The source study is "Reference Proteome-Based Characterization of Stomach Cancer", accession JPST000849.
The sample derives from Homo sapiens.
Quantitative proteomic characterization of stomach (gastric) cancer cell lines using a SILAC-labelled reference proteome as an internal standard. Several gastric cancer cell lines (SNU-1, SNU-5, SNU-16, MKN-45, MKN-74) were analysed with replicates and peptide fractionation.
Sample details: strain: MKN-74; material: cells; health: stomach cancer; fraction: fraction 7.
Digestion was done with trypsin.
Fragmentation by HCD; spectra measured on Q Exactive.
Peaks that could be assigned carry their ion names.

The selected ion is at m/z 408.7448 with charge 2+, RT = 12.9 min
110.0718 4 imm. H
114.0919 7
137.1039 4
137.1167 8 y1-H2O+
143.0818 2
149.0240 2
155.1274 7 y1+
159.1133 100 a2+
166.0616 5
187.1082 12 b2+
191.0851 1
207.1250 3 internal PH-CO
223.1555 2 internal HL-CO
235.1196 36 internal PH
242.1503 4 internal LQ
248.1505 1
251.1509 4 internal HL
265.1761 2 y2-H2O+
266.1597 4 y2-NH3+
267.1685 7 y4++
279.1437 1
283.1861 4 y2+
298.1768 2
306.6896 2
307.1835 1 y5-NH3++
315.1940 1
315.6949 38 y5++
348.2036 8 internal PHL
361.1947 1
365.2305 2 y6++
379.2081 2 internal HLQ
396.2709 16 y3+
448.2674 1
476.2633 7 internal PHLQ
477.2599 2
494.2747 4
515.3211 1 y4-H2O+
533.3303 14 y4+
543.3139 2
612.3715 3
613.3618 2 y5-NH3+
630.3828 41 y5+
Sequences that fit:
1. SVPHLQK(+8.01) (confidence 0.99)
Mods: a heavy SILAC label on K7
Formula: C30[13C]6H61N9[15N]2O10
Precursor error: +0.7 ppm
Cleavages seen: 6 of 6
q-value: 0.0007
Residues whose order the peaks leave open: none